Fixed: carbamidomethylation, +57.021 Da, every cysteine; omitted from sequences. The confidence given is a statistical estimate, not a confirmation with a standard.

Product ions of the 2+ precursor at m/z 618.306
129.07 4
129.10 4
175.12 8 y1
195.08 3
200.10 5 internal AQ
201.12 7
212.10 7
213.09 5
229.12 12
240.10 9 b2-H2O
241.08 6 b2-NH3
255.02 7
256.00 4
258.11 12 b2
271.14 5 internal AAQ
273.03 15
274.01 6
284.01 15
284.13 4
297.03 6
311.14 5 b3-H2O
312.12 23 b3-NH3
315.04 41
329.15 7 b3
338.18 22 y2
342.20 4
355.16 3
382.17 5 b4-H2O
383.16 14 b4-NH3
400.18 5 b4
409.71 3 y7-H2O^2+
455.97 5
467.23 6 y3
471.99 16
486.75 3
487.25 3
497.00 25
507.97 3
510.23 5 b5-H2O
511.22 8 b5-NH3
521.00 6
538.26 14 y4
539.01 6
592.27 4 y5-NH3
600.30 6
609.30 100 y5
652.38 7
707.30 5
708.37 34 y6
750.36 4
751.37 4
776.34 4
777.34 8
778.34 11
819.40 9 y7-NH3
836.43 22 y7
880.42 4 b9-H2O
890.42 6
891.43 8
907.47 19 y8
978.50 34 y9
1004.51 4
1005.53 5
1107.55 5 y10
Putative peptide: QEAAQVAAEYR
Match probability: 99%
Modified residues: none
Chemical formula: C52H82N16O19
Theoretical neutral mass: 1234.5942 Da
Share of listed intensity explained: 58%
Bonds covered: 10 of 10
Species: Homo sapiens
Order not fixed by the main ion series: none

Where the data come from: Sample origin: Homo sapiens. MS/MS fragmentation: HCD.